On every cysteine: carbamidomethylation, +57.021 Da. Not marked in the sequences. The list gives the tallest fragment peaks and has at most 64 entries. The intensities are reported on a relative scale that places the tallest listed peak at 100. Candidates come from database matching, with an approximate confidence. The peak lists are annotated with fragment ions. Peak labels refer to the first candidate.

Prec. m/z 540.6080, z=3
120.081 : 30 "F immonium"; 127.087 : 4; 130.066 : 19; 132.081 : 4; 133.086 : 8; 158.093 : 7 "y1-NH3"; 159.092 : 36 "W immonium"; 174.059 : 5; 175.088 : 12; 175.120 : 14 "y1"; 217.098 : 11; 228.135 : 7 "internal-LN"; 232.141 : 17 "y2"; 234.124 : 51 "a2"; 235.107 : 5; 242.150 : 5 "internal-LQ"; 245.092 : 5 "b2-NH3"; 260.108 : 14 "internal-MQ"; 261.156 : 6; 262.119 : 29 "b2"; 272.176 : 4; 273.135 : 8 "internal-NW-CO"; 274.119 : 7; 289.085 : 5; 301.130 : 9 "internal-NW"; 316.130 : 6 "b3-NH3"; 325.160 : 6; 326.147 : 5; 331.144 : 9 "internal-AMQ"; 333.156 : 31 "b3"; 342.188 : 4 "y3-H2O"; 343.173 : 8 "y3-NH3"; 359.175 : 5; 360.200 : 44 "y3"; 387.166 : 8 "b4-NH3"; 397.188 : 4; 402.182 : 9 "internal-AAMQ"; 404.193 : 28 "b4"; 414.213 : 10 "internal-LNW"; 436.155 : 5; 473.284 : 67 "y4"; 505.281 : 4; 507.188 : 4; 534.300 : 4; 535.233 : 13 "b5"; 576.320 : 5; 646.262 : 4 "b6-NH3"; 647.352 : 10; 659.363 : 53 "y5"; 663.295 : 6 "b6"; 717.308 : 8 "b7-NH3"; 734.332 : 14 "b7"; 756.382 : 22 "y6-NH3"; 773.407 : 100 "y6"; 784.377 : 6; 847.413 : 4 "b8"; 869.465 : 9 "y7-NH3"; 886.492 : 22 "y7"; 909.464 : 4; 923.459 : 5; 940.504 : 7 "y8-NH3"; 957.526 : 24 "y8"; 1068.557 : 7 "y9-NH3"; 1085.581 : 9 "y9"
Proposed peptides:
  NFAAMQALNWLQGR [99%]
Precursor error: -1.0 ppm
Explained intensity: 83%
Bond coverage: 12 of 13
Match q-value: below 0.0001
Measured neutral mass: 1618.802 Da

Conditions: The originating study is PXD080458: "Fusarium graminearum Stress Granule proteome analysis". Sample from Fusarium graminearum. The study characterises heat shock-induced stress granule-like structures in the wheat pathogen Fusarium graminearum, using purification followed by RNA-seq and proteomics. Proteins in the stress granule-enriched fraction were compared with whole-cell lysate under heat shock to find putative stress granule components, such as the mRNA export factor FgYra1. Conditions of this sample: extract: stress granule-enriched fraction. The proteins had been digested by trypsin. Run on Q Exactive.